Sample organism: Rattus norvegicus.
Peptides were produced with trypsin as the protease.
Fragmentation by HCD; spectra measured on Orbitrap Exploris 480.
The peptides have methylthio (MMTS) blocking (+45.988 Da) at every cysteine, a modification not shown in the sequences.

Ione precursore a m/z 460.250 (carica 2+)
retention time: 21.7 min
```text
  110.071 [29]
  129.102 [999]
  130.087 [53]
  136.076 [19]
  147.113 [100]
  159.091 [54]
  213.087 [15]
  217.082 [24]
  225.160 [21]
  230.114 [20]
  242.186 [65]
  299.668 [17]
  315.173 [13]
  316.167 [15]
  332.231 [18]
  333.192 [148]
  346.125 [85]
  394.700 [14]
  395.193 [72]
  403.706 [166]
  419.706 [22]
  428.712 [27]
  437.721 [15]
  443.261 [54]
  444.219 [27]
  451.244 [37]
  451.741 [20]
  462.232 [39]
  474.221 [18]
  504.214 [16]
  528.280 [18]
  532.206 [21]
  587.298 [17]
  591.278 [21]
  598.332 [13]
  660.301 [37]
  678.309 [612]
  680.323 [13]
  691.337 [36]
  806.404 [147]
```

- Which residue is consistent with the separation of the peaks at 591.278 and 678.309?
  The peaks are 87.031 apart, matching serine (S) with residue mass 87.032.

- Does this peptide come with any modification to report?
  Nope.

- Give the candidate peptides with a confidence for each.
  LKSEEWK [0.99]

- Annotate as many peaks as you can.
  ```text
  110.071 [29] ?
  129.102 [999] y1-H2O
  130.087 [53] y1-NH3
  136.076 [19] ?
  147.113 [100] y1
  159.091 [54] immonium W
  213.087 [15] ?
  217.082 [24] int. SE
  225.160 [21] b2-NH3
  230.114 [20] ?
  242.186 [65] b2
  299.668 [17] ?
  315.173 [13] ?
  316.167 [15] y2-NH3
  332.231 [18] ?
  333.192 [148] y2
  346.125 [85] int. SEE
  394.700 [14] y6-H2O++
  395.193 [72] y6-NH3++
  403.706 [166] y6++
  419.706 [22] ?
  428.712 [27] ?
  437.721 [15] ?
  443.261 [54] ?
  444.219 [27] y3-H2O
  451.244 [37] p-H2O++
  451.741 [20] ?
  462.232 [39] y3
  474.221 [18] int. KSEE
  504.214 [16] ?
  528.280 [18] ?
  532.206 [21] int. SEEW
  587.298 [17] b5
  591.278 [21] y4
  598.332 [13] ?
  660.301 [37] y5-H2O
  678.309 [612] y5
  680.323 [13] ?
  691.337 [36] ?
  806.404 [147] y6
```

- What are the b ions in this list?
  b2 and b5.

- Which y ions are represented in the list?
  y1, y2, y3, y4, y5 and y6.

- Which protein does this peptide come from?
  Enoyl-CoA delta isomerase 2 (Eci3, A0A0G2K277), residues 336 to 342.

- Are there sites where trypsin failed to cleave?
  The peptide has 1, after K2.